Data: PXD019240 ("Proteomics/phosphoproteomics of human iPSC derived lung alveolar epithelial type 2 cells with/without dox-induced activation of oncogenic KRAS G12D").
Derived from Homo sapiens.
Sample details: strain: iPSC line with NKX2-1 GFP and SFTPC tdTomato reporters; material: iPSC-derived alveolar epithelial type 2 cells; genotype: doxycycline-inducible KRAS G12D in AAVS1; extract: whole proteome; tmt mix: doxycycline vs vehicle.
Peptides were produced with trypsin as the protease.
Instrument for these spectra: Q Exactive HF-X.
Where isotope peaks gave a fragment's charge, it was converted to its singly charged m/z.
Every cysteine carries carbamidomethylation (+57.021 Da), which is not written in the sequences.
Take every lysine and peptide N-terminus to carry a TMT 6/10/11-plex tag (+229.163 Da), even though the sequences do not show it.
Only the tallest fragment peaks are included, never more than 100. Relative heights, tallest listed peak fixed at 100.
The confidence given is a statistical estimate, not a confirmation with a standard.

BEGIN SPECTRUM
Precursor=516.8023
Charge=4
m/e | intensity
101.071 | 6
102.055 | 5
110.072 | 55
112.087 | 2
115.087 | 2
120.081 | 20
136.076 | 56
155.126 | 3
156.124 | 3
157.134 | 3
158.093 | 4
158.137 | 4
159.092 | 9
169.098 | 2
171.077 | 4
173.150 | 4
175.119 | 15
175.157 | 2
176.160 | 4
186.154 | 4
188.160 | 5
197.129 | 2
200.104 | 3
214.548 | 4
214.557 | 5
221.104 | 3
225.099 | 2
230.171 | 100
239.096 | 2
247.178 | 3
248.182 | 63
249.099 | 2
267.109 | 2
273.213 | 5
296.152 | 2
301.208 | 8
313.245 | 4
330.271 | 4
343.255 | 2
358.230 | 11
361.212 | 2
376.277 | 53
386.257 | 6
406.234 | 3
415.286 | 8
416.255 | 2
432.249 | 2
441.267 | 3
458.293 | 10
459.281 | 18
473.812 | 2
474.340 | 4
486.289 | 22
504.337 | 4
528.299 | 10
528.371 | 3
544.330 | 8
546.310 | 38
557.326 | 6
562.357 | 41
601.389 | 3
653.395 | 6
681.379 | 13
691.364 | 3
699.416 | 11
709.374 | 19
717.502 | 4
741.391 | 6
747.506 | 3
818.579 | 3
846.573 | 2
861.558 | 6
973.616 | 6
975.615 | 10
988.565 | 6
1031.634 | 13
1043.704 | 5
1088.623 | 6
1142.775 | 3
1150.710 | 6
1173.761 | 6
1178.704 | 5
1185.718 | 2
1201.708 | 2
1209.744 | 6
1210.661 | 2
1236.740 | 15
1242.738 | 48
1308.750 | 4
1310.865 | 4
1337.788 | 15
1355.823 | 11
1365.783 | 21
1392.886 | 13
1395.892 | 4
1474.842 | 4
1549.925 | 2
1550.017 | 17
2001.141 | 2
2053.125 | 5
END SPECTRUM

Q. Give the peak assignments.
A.
102.055	imm E
110.072	imm H
136.076	imm Y
159.092	imm W
230.171	intact tag
249.099	EH-H2O internal
267.109	EH internal
273.213	a1
301.208	b1
358.230	b2
376.277	y1
415.286	GK internal
441.267	b3-H2O
459.281	b3
528.299	b4-H2O
528.371	LGK internal
544.330	GKE internal
546.310	b4
562.357	y2
681.379	a5
691.364	b5-H2O
699.416	y3
709.374	b5
1185.718	y5
1236.740	b8
1242.738	y6
1337.788	a9
1355.823	y7
1365.783	b9

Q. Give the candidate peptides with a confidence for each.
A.
#1 AGTSYLGKEHWK (prob. 99%)

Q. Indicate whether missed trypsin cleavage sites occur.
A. Missed sites: 1, after K8.

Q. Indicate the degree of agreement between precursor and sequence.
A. That is an error of +1.4 ppm, since the calculated m/z is 516.8016.